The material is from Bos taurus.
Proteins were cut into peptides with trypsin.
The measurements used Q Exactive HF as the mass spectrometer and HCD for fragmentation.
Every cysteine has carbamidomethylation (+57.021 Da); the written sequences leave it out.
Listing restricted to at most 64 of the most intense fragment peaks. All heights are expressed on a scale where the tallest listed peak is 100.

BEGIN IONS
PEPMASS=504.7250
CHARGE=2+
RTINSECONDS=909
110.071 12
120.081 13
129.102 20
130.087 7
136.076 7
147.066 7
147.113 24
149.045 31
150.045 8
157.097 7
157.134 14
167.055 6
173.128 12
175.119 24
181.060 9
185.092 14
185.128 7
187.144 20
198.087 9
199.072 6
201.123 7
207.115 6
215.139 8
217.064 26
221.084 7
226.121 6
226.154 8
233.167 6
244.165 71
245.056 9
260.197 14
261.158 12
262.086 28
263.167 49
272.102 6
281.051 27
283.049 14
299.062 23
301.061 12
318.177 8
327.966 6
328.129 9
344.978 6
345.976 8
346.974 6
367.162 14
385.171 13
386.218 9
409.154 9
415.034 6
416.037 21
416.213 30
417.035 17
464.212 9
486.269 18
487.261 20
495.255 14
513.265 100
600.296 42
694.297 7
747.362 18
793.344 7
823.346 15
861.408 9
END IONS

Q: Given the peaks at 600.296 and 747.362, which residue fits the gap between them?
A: The residue mass of phenylalanine (F) is 147.068, which matches the gap of 147.066.

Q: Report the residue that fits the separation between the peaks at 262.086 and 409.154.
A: For a gap of 147.068, the match is phenylalanine (F), with residue mass 147.068.

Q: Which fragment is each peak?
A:
120.08  imm(F)
129.10  y1-H2O
130.09  y1-NH3
147.11  y1
198.09  b2-CH4SO
245.06  b2-NH3
262.09  b2
367.16  PPGD internal
409.15  b3
416.21  y4
495.26  y5-H2O
513.27  y5
600.30  y6
747.36  y7
861.41  y8

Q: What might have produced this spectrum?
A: M[Oxidation]NFSPPGDK [very high, 99%]

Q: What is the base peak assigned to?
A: Ion: y5. m/z: 513.265. Corresponds to the last 5 residues (PPGDK), charge 1+.

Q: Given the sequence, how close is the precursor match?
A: The calculated m/z comes out at 504.7264, for an error of -2.8 ppm.

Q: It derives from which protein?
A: Hydroxymethylglutaryl-CoA synthase, mitochondrial (HMGCS2, Q2KIE6), residues 474 to 482.